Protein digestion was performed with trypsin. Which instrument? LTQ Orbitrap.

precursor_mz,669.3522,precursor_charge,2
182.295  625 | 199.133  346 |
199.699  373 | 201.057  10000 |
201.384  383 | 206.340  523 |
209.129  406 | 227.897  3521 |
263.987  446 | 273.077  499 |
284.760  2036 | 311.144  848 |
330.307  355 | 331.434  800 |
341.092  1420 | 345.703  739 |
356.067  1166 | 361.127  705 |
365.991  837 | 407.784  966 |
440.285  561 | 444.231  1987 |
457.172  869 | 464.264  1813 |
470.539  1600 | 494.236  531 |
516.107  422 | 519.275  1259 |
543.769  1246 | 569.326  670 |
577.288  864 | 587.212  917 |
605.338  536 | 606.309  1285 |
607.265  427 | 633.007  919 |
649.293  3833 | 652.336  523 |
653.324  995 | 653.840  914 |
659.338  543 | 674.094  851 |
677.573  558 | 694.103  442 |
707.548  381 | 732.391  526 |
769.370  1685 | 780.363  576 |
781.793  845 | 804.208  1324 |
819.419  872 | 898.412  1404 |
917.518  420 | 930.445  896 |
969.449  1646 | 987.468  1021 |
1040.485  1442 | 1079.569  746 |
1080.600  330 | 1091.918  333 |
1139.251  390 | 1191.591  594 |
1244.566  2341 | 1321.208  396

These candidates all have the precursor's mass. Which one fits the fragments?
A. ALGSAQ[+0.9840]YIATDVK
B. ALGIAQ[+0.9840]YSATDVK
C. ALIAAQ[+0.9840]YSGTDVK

Option C: ALIAAQ[+0.9840]YSGTDVK. Matching b and y ions: 2 for A, 2 for B and 12 for C.

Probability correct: 99%
Fragment matches: y5 (519.28); y6 (606.31); y7 (769.37); y8 (898.41); y9 (969.45); y10 (1040.49); y11^2+ (577.29); b5 (440.29); b6 (569.33); b7 (732.39); b8 (819.42); b12 (1191.59)